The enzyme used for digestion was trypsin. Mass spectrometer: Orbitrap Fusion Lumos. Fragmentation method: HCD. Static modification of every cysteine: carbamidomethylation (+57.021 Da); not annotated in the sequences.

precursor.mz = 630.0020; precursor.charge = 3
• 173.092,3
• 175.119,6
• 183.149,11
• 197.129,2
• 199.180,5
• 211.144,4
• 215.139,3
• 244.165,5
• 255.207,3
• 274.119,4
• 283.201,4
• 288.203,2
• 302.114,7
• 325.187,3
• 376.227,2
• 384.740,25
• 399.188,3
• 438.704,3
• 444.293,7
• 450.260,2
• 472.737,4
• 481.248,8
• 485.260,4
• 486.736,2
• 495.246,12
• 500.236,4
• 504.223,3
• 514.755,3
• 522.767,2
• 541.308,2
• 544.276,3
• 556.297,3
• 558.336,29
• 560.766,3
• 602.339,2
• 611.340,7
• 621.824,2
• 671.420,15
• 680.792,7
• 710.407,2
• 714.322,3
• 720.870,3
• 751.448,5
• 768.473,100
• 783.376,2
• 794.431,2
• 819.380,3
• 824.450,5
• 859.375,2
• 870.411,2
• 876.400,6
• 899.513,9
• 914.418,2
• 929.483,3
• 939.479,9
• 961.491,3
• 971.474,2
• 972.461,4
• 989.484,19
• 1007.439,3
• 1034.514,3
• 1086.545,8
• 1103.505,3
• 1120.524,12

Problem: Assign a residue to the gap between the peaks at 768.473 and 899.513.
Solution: The difference is 131.040, which corresponds to methionine (M), residue mass 131.040.

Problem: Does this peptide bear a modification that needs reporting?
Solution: No.

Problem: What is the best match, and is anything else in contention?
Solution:
1) FKHENYGLMPLNGVLR: high, 99%

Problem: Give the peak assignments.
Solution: 175.119: y1; 288.203: y2; 444.293: y4; 558.336: y5; 671.420: y6; 768.473: y7; 384.740: y7(2+); 899.513: y8; 450.260: y8(2+); 819.380: b6; 876.400: b7; 438.704: b7(2+); 989.484: b8; 495.246: b8(2+); 1120.524: b9; 560.766: b9(2+); 541.308: y5-17; 751.448: y7-17; 376.227: y7-17(2+); 859.375: b7-17; 971.474: b8-18; 972.461: b8-17; 486.736: b8-17(2+); 1103.505: b9-17; 961.491: a8; 183.149: PL-28 internal; 211.144: PL internal; 325.187: PLN internal

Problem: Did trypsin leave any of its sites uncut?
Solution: Yes; the enzyme missed 1, after K2.

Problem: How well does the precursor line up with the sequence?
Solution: Theoretical m/z 630.0015; mass error +0.9 ppm.

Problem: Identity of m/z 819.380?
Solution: m/z 819.380: b6, the first 6 residues (FKHENY), charge 1+.

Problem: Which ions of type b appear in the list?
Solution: b6, b7, b8 and b9.